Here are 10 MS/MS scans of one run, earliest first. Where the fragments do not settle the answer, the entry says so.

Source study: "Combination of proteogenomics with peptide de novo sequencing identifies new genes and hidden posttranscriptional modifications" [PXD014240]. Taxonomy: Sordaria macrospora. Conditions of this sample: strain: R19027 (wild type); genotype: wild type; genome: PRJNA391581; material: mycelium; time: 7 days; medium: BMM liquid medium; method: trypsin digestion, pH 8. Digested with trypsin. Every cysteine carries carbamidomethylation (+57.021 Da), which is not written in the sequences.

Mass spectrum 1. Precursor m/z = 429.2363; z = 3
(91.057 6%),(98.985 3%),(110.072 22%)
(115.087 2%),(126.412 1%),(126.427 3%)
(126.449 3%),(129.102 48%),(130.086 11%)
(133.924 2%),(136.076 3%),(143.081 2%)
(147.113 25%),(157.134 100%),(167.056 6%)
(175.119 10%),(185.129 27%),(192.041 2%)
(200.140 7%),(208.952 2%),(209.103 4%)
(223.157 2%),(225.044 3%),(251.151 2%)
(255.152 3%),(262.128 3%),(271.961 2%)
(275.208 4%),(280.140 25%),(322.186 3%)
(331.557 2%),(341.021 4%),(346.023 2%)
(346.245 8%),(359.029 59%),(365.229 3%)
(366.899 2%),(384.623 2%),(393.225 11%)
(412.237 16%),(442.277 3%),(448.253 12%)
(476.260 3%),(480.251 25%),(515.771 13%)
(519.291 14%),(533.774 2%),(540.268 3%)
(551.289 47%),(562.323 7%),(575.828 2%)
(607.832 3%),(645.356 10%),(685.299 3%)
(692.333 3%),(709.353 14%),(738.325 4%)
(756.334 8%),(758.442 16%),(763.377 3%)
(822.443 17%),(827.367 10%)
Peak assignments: y1 = 147.113; y2 = 275.208; y3 = 346.245; y5 = 562.323; y6 = 709.353; y7 = 822.443; y8++ = 480.251; y9++ = 515.771; y10++ = 551.289; y11++ = 607.832; b2 = 185.129; y1-H2O = 129.102; y1-NH3 = 130.086; y6-CH4SO = 645.356; y6-NH3 = 692.333; y7-CH4SO = 758.442; y8-CH4SO++ = 448.253; y10-CH4SO++ = 519.291; y11-CH4SO++ = 575.828; a2 = 157.134; internal-AA-CO = 115.087; internal-AA = 143.081; internal-AK = 200.140; internal-AH = 209.103; internal-HL-CO = 223.157; internal-HL = 251.151; internal-AAH = 280.140; internal-AHL = 322.186; internal-LAAH = 393.225; Imm-H = 110.072
Proposed peptide: ALAAHLM(+15.99)SEAKK, probability 99%
Bond coverage: 10 of 11

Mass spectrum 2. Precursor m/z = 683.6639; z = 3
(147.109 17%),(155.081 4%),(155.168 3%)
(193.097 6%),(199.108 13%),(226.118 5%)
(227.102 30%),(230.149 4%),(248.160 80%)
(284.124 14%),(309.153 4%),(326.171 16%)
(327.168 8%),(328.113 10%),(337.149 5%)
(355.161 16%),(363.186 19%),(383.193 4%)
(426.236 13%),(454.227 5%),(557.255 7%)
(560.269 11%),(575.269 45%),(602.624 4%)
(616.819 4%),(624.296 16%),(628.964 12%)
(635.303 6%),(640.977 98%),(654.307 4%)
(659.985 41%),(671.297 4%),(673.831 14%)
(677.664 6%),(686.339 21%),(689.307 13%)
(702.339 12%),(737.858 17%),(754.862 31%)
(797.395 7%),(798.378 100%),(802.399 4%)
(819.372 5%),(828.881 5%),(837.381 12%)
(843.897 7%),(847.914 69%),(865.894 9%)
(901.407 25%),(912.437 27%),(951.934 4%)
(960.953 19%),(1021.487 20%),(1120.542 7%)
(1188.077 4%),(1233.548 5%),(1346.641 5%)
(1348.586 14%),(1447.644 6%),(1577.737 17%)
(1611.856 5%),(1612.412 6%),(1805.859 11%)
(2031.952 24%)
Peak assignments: y2 = 248.160; y3 = 363.186; y5 = 575.269; y6 = 689.307; y7 = 802.399; y14++ = 686.339; y15++ = 754.862; y16++ = 798.378; y17++ = 847.914; y18++ = 912.437; y19++ = 960.953; y19+++ = 640.977; y20+++ = 659.985; b3 = 226.118; b4 = 355.161; b5 = 454.227; b14++ = 624.296; b16++ = 737.858; b18++ = 843.897; b19++ = 901.407; b20++ = 951.934; y2-H2O = 230.149; y5-H2O = 557.255; y6-H2O = 671.297; y16-H2O = 1577.737; y18-H2O = 1805.859; b4-H2O = 337.149; a4 = 327.168; a5 = 426.236; parent-H2O+++ = 677.664; internal-GP = 155.081; internal-PE-CO = 199.108; internal-PE = 227.102; internal-GPE = 284.124; internal-PEV = 326.171; internal-PDD = 328.113; internal-GPEV = 383.193
Proposed peptide: AGPEVSHGRGGAGNINPDDTK, probability 99%
Bond coverage: 13 of 20

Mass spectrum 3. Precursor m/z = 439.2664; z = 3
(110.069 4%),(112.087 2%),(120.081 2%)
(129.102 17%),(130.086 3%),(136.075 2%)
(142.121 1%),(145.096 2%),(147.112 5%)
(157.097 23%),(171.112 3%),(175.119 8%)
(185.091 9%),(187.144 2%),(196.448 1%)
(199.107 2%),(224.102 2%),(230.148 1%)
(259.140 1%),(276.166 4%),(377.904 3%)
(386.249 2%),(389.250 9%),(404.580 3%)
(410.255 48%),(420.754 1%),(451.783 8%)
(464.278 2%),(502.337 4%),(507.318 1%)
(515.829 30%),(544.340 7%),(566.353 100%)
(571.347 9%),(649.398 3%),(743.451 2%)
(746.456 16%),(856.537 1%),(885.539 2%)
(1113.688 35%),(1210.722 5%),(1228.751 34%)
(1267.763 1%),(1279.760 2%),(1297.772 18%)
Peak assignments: y1 = 175.119; y2 = 276.166; y3 = 389.250; y4 = 502.337; y5 = 649.398; y6 = 746.456; y7++ = 451.783; y8++ = 515.829; y9++ = 566.353; y9+++ = 377.904; y10 = 1228.751; y10+++ = 410.255; b2 = 185.091; b8++ = 464.278; y2-NH3 = 259.140; y7-NH3 = 885.539; y8-NH3++ = 507.318; y9-H2O = 1113.688; b4-NH3++ = 199.107; a2 = 157.097; internal-TK = 230.148; internal-TKR = 386.249; Imm-R-NH3 = 112.087; Imm-F = 120.081
Proposed peptide: SPTKRPFLLTR, probability 99%
Bond coverage: 10 of 10

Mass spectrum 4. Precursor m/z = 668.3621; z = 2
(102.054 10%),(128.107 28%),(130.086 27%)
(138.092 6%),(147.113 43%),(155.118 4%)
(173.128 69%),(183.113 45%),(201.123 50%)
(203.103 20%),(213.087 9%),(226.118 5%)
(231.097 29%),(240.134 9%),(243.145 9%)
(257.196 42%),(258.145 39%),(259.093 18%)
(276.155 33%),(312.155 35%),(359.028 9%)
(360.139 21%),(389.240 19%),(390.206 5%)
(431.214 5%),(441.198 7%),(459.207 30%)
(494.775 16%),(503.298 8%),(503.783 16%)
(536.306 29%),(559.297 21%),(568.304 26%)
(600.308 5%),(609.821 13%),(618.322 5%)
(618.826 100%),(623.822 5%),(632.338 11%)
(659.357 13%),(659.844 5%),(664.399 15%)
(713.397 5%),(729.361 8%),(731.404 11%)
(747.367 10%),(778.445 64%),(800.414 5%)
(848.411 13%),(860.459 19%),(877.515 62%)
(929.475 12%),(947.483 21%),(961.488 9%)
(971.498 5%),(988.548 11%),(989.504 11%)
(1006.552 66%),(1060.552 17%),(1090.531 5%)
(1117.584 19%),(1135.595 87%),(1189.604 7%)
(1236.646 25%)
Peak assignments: y1 = 147.113; y2 = 276.155; y3 = 389.240; y4 = 536.306; y5 = 664.399; y6 = 778.445; y7 = 877.515; y8 = 1006.552; y8++ = 503.783; y9 = 1135.595; y9++ = 568.304; y10 = 1236.646; y10++ = 618.826; b2 = 201.123; b4 = 459.207; b7 = 800.414; b8 = 947.483; b9 = 1060.552; b10 = 1189.604; y1-NH3 = 130.086; y2-H2O = 258.145; y8-H2O = 988.548; y8-H2O++ = 494.775; y9-H2O = 1117.584; y9-H2O++ = 559.297; y10-H2O++ = 609.821; b2-H2O = 183.113; b3-H2O = 312.155; b4-H2O = 441.198; b8-H2O = 929.475; a2 = 173.128; a4 = 431.214; parent-H2O++ = 659.357; parent-NH3++ = 659.844; internal-TE-CO = 203.103; internal-TE-H2O = 213.087; internal-TE = 231.097; internal-NK = 243.145; internal-EE = 259.093; internal-TEE = 360.139; internal-NKFI = 503.298; Imm-E = 102.054
Proposed peptide: VTEEVNKFIEK, probability 99%
Bond coverage: 10 of 10

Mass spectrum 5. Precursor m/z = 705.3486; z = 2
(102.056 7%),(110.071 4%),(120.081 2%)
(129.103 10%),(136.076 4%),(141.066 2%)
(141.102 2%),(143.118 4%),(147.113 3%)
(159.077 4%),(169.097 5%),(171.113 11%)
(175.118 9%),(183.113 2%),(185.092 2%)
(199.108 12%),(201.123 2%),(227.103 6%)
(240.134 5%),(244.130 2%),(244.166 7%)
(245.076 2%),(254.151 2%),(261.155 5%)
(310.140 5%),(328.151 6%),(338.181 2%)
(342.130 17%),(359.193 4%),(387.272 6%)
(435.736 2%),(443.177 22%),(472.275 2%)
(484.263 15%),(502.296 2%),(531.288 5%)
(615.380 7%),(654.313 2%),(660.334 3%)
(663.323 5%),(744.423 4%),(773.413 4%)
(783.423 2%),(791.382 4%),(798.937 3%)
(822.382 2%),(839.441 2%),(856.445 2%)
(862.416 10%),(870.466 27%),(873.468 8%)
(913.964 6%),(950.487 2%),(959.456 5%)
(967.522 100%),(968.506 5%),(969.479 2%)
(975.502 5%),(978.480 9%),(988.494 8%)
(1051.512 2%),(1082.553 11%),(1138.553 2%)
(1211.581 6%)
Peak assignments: y1 = 175.118; y4 = 531.288; y5 = 660.334; y6 = 773.413; y7 = 870.466; y7++ = 435.736; y8 = 967.522; y8++ = 484.263; y9 = 1082.553; y10 = 1211.581; b2 = 199.108; b3 = 328.151; b4 = 443.177; y8-NH3 = 950.487; b3-H2O = 310.140; a2 = 171.113; internal-PE = 227.103; internal-ED = 245.076; internal-PED = 342.130; Imm-E = 102.056
Proposed peptide: TPEDPPLEINER, probability 99%
Bond coverage: 8 of 11

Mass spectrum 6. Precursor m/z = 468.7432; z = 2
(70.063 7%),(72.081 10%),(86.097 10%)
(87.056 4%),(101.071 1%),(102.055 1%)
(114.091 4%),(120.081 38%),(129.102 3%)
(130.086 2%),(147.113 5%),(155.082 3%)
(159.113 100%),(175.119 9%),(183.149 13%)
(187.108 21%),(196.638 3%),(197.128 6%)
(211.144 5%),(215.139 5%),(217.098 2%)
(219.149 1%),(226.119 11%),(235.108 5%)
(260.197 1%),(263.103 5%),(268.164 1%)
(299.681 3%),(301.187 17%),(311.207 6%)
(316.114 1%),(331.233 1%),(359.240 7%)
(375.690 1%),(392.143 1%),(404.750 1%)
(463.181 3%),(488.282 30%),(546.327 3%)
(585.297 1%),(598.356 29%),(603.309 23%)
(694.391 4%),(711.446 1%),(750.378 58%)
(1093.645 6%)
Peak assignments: y1 = 175.119; y3 = 359.240; y4 = 488.282; y5 = 603.309; y6 = 750.378; y6++ = 375.690; b2 = 187.108; y5-H2O = 585.297; a2 = 159.113; internal-FD-CO = 235.108; internal-FD = 263.103; internal-DEA = 316.114; internal-FDE = 392.143; internal-FDEA = 463.181; Imm-V = 72.081; Imm-L/I = 86.097; Imm-E = 102.055; Imm-F = 120.081
Proposed peptide: SVFDEAIR, probability 99%
Bond coverage: 5 of 7

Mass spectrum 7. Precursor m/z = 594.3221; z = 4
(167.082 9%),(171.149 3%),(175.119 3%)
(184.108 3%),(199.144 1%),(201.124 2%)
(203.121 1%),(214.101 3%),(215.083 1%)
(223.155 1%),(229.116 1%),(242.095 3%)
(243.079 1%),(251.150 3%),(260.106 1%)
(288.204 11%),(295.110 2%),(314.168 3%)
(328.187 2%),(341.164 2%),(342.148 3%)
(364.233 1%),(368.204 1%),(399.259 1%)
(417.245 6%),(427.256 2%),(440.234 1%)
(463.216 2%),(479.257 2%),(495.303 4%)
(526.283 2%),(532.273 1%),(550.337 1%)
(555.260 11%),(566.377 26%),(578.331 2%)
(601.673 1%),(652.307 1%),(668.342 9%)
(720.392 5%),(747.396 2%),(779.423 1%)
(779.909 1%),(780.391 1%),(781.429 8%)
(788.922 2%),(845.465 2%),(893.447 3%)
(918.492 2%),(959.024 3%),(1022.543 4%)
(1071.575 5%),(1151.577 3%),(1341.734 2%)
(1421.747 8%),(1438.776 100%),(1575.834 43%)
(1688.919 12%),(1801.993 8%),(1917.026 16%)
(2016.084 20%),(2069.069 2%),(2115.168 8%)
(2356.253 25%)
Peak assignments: y1 = 175.119; y2 = 288.204; y3 = 417.245; y4 = 532.273; y6 = 747.396; y9 = 1071.575; y11 = 1341.734; y12 = 1438.776; y13 = 1575.834; y14 = 1688.919; y15 = 1801.993; y16 = 1917.026; y16++ = 959.024; y17 = 2016.084; y18 = 2115.168; b2 = 260.106; y8-NH3++ = 479.257; y12-NH3 = 1421.747; y13-H2O++ = 779.423; y13-NH3++ = 779.909; b2-H2O = 242.095; b2-NH3 = 243.079; b3-H2O = 341.164; b3-NH3 = 342.148; b4-H2O = 440.234; b5-H2O = 555.260; b6-H2O = 668.342; b7-H2O = 781.429; b8-H2O = 918.492; b18-H2O = 2069.069; internal-VV-CO = 171.149; internal-VV = 199.144; internal-IS = 201.124; internal-LH-CO = 223.155; internal-DI = 229.116; internal-LH = 251.150; internal-VVD = 314.168; internal-VDI = 328.187; internal-ILH = 364.233; internal-PNR = 368.204; internal-VVDI = 427.256
Proposed peptide: QMVVDILHPNRPNISKDELR, probability 99%
Bond coverage: 14 of 19

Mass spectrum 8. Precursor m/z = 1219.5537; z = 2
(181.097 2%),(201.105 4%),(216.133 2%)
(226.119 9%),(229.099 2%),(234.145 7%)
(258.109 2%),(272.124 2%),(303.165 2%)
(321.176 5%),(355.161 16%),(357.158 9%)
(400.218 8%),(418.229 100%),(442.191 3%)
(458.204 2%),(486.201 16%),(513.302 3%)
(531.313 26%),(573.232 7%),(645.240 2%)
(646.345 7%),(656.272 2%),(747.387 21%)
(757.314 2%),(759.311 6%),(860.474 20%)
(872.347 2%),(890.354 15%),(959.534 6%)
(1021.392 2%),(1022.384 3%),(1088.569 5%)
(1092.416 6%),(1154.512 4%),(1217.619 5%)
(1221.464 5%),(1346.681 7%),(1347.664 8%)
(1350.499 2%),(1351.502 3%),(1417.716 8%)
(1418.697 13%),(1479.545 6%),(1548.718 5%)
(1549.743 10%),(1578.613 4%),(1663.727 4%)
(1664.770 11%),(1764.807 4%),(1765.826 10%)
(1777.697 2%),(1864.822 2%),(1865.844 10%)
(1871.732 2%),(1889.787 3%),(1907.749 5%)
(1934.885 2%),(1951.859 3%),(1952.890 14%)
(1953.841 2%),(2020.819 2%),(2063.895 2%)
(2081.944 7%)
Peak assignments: y2 = 234.145; y3 = 321.176; y4 = 418.229; y5 = 531.313; y6 = 646.345; y7 = 747.387; y8 = 860.474; y9 = 959.534; y10 = 1088.569; y11 = 1217.619; y12 = 1346.681; y13 = 1417.716; y14 = 1548.718; y16 = 1764.807; y17 = 1865.844; y18 = 1952.890; y19 = 2081.944; b2 = 229.099; b3 = 357.158; b4 = 486.201; b5 = 573.232; b8 = 890.354; b9 = 1021.392; b10 = 1092.416; b11 = 1221.464; b12 = 1350.499; b13 = 1479.545; b14 = 1578.613; y2-H2O = 216.133; y3-H2O = 303.165; y4-H2O = 400.218; y5-H2O = 513.302; y18-H2O = 1934.885; y19-H2O = 2063.895; b6-H2O = 656.272; b7-H2O = 757.314; b8-H2O = 872.347; b17-H2O = 1889.787; a2 = 201.105; a4 = 458.204; internal-PQ = 226.119; internal-QE = 258.109; internal-PSS = 272.124; internal-PQE = 355.161; internal-PQES = 442.191; b12 13C = 1351.502
Proposed peptide: MPQESTTDMAEEEVLTDIPSSK, probability 99%
Bond coverage: 18 of 21

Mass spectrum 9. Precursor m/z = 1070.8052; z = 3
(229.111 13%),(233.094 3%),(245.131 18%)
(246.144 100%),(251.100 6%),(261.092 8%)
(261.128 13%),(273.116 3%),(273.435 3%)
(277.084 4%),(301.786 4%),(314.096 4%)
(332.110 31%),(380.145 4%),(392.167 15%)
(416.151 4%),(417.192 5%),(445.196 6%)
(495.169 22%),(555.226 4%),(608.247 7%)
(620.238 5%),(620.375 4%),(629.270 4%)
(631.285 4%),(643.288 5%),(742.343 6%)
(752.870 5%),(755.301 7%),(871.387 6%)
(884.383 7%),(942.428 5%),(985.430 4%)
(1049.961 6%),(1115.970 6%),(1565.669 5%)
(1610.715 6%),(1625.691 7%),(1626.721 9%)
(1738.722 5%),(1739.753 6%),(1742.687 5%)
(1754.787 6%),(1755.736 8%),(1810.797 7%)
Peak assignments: y2 = 246.144; y18++ = 1049.961; b2 = 245.131; b3 = 392.167; b4 = 555.226; b7 = 884.383; b14 = 1754.787; b17++ = 985.430; internal-SGQ = 273.116; internal-SED-H2O = 314.096; internal-SED = 332.110; internal-YSE = 380.145; internal-YSED = 495.169
Proposed peptide: IMM(+15.99)YSEILDYHNVEASGQMEYSEDIVQ, probability 45% / IM(+15.99)MYSEILDYHNVEASGQMEYSEDIVQ, probability 45%
Localization is not certain.

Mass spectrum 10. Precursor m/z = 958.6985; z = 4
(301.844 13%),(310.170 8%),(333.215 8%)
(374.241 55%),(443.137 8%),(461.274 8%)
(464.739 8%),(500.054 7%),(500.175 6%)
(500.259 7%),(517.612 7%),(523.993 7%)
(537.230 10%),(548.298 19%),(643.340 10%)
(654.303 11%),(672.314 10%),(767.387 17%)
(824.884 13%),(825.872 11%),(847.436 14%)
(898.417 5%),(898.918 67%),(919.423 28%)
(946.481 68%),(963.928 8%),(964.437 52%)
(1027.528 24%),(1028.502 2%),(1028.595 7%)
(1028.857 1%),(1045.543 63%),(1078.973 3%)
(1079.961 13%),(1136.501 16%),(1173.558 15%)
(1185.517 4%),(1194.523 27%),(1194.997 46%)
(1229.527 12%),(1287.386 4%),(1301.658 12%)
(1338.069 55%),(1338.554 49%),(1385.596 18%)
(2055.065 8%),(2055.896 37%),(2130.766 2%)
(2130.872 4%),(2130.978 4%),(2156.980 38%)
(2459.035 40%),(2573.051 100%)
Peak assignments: y3 = 333.215; y4 = 461.274; y5 = 548.298; y6++ = 310.170; y8 = 847.436; y14++ = 767.387; y15++ = 824.884; y16++ = 898.417; y17++ = 963.928; y18 = 2055.896; y19 = 2156.980; y19++ = 1078.973; y20++ = 1136.501; y22++ = 1229.527; y23 = 2573.051; b3 = 374.241; b9 = 946.481; b10 = 1045.543; y21-NH3++ = 1185.517; y25-NH3++ = 1385.596; b10-H2O = 1027.528
Proposed peptide: IIFLGDGTEVLTDADDTEMFDNAEEDKDLASQVSK, probability 99%
Bond coverage: 17 of 34